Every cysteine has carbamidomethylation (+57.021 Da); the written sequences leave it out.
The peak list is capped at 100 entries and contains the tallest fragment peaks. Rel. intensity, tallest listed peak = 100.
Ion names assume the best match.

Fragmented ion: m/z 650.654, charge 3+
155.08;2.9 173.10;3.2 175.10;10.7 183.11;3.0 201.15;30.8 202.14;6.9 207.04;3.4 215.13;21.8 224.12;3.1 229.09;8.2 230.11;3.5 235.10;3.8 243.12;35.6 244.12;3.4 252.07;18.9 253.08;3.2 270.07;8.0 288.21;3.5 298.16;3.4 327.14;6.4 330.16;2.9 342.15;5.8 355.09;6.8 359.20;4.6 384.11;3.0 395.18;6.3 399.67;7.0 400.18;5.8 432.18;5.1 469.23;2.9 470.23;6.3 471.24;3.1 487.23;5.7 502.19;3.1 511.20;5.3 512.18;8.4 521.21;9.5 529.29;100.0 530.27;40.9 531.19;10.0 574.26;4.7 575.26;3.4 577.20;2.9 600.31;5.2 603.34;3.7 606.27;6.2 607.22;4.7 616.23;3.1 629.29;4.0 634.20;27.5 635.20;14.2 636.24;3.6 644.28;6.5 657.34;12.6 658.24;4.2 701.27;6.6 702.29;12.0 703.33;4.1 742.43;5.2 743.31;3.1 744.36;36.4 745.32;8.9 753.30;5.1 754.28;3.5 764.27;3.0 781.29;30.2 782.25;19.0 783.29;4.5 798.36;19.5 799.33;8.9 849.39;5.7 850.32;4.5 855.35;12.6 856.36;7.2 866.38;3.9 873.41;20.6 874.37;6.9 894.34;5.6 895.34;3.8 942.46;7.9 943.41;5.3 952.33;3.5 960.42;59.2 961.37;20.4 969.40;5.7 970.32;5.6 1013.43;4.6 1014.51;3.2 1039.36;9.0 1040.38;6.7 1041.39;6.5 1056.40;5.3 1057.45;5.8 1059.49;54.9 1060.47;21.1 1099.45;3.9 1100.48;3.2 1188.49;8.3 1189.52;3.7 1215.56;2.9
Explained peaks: y1+ +R at 175.10, y4+ +SAV at 432.18, y5+ +P at 529.29, y6+ +D at 644.28, y7+ +G at 701.27, y8+ +P at 798.36, y9+ +G at 855.35, y10+ +N at 969.40, y11+ +S at 1056.40, y15++ at 744.36, b2+ +HN at 252.07, b5+ +PDG at 521.21, b6+ +I at 634.20, b7+ +F at 781.29, b8+ +L at 894.34, y3-H2O+ at 327.14, y5-NH3+ at 512.18, b7-NH3+ at 764.27, b14-H2O++ at 702.29, a2+ at 224.12, y5+ M+1 at 530.27, b6+ M+1 at 635.20, b7+ M+1 at 782.25, y8+ M+1 at 799.33, y9+ M+1 at 856.36, b8+ M+1 at 895.34
Best hit: HNPDGIFLSNGPGDPSAVR
Confidence: 99%
Modified residues: none | Matched intensity: 42% | Bonds covered: 14 of 18 | Protein match: Carbamoyl phosphate synthase small chain (carA, Q112P0) | Residues: 233-251

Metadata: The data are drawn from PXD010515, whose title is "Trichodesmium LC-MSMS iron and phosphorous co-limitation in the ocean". The analysed material came from Trichodesmium erythraeum IMS101. The sample: strain: IMS101. Digestion enzyme: trypsin. Instrument = Orbitrap Fusion. MS2 resolution: low (0.5 m/z tolerance).